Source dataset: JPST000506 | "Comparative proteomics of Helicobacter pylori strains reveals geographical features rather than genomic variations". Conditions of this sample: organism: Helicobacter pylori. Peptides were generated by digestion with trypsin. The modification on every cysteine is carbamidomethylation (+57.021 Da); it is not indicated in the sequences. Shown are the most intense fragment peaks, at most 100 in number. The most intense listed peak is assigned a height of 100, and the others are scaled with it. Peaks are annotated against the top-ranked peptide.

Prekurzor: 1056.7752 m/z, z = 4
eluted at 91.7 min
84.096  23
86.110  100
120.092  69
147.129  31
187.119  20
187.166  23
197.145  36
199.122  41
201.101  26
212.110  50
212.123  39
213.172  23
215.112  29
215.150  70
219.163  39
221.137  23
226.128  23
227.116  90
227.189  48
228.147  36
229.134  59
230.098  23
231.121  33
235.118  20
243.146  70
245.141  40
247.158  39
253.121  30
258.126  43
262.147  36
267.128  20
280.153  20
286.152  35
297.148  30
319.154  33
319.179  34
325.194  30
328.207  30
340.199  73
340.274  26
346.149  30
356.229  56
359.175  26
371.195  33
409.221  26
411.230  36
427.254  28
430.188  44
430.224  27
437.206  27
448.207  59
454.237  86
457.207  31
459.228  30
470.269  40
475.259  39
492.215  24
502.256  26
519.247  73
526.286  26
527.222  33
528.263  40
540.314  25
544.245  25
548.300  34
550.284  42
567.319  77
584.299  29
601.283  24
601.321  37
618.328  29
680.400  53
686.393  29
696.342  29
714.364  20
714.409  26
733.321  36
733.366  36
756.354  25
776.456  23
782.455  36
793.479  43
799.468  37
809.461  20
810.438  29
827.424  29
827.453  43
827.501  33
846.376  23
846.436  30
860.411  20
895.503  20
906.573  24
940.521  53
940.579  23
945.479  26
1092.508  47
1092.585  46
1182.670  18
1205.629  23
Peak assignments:
262.147 y2 +DK
319.154 y3 +G
448.207 y4 +E
519.247 y5 +A
618.328 y6 +V
733.321 y7 +D
846.436 y8 +I
945.479 y9 +V
1092.585 y10 +F
1205.629 y11 +I
359.175 b3 +FPN
601.283 b5 +LE
714.364 b6 +L
827.453 b7 +L
940.579 b8 +L
1182.670 b10 +IE
430.188 y4-H2O
227.116 b2-H2O
454.237 b4-H2O
809.461 b7-H2O
810.438 b7-NH3
686.393 a6
799.468 a7
411.230 int PELA
427.254 int VIDV
475.259 int FVID
567.319 int PNLEL
680.400 int PNLELL
Proposed peptide: FPNLELLLIESGGDNLSATFNPELADFTIFVIDVAEGDK
Confidence: highly likely, 90%
Not ruled out: none in contention
Monoisotopic mass: 4223.1202 Da; Explained intensity: 31%; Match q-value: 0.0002; Protein match: Urease accessory protein UreG (ureG, Q09066); Residues: 89-127; Measured neutral mass: 4223.072 Da